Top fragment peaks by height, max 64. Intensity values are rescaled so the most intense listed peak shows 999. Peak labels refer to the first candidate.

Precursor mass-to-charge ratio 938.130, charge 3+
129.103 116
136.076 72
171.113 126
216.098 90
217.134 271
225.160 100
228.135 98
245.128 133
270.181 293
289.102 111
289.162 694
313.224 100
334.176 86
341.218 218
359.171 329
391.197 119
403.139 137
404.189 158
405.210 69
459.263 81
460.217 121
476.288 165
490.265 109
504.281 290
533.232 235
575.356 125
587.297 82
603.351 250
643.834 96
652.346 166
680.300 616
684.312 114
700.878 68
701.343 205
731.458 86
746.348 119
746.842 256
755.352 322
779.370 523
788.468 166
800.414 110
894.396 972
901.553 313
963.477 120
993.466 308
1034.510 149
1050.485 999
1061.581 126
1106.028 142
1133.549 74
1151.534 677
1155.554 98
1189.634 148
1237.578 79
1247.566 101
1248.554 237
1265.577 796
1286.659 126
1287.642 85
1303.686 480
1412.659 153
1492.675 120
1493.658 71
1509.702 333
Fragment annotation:
289.162 y2
404.189 y3
533.232 y4
680.300 y5
779.370 y6
894.396 y7
993.466 y8
1050.485 y9
1151.534 y10
1265.577 y11
1509.702 y13
755.352 y13^2+
171.113 b2
270.181 b3
341.218 b4
504.281 b5
603.351 b6
788.468 b8
901.553 b9
1061.581 b10
1189.634 b11
1303.686 b12
652.346 b12^2+
700.878 b13^2+
1247.566 y11-18
1248.554 y11-17
1492.675 y13-17
746.348 y13-18^2+
746.842 y13-17^2+
1286.659 b12-17
643.834 b12-17^2+
313.224 a4
476.288 a5
575.356 a6
216.098 internal NT
217.134 internal PF-28
228.135 internal GVA
245.128 internal PF
334.176 internal VAY
359.171 internal NPF
391.197 internal GVAY
403.139 internal C(+57.02)QN
460.217 internal PFNT
136.076 immonium Y
Assignment: LGVAYVKGIC(+57.02)QNPFNTGVDVFEDNR
Confidence in the match: secure, 99%
Modifications: carbamidomethylation on C10
Elemental formula: C124H190N34O39S
Monoisotopic mass: 2811.3650 Da
Explained intensity: 85%
Bond coverage: 21 of 24
Neutral mass: 2811.368 Da

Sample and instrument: Conditions of this sample: run type: standard. Frag. method: HCD. No biological sample was used; the peptides were synthesised.